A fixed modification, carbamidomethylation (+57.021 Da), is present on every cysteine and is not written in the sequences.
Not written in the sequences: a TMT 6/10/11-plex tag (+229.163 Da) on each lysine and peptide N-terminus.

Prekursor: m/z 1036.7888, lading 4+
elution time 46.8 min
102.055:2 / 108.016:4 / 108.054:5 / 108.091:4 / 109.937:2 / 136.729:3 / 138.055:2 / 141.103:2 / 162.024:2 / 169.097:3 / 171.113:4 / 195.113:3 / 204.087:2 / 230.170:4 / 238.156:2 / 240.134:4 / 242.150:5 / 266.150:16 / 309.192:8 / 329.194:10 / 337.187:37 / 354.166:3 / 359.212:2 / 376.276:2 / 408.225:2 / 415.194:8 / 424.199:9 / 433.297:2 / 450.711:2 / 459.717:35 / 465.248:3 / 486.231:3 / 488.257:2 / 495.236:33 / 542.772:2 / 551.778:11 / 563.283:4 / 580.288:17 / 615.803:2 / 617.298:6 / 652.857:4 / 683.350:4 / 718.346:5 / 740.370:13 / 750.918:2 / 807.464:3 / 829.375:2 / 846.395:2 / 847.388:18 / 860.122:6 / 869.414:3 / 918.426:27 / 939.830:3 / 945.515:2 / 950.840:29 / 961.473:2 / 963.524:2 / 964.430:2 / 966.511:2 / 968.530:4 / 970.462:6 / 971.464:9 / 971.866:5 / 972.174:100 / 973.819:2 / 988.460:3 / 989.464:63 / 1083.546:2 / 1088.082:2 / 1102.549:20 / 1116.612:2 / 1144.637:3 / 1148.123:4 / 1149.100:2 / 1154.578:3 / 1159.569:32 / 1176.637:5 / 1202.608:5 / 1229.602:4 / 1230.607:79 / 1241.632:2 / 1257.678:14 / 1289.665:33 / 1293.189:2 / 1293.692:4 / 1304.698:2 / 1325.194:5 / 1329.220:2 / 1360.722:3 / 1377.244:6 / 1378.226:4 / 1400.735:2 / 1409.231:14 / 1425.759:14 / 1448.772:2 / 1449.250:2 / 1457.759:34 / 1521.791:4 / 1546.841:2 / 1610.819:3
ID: EEETEAAIGAPPAAPEGPETKPVLM(ox)ALTEGPGAEGPR (99%)
Mods: oxidation on M25; Molecular formula: C174[13C]8H293N43[15N]2O62S; Calculated mass: 4143.1088 Da; Precursor error: +4.2 ppm; Explained intensity: 72%; Bond coverage: 24 of 36; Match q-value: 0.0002; Order not fixed by the main ion series: P15-E16, P18-K21, P22-M25, P31-E34, G35-R37
Fragment assignments: y_27+++ = 972.17, b_10 = 1230.61, b_7 = 989.46, internal APPA = 337.19, y_27++ = 1457.76, y_23++ = 1289.67, b_9 = 1159.57, b_6 = 918.43, b_8 = 1102.55, b_5 = 847.39, internal APP = 266.15, y_23-CH4SO++ = 1257.68, y_27-CH4SO++ = 1425.76, y_26++ = 1409.23, y_8 = 740.37, y_3 = 329.19, b_7-H2O = 971.46, y_23+++ = 860.12, y_10 = 970.46, y_26-CH4SO++ = 1377.24, b_3 = 617.30, y_21++ = 1176.64, a_10 = 1202.61, b_4 = 718.35, y_24++ = 1325.19, internal AIG = 242.15, y_7 = 683.35, internal PPAAPE = 563.28, y_20++ = 1148.12, y_24-CH4SO++ iso1 = 1293.69, internal PAA = 240.13, y_29++ = 1521.79, internal IG = 171.11, tag ion = 230.17, y_9 = 869.41, y_16 = 1610.82, y_26+++ = 939.83, internal PP = 195.11, y_25++ = 1360.72, internal AP = 169.10, y_12 = 1154.58, y_24-CH4SO++ = 1293.19, a_7 = 961.47, y_11 = 1083.55, y_27-NH3++ = 1449.25, b_1 = 359.21, y_27-H2O++ = 1448.77, b_2 = 488.26, internal AP-CO = 141.10, b_5-H2O = 829.38, immonium E = 102.06, y_26-NH3++ = 1400.74

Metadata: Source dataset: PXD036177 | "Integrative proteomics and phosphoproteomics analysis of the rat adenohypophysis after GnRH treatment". The sample originates from Rattus norvegicus. Sample conditions: material: adenohypophysis; multiplexed conditions: negative control and GnRH (gonadorelin) treated. Digestion: trypsin. The peptide ions were fragmented by HCD; the mass spectrometer was Q Exactive HF.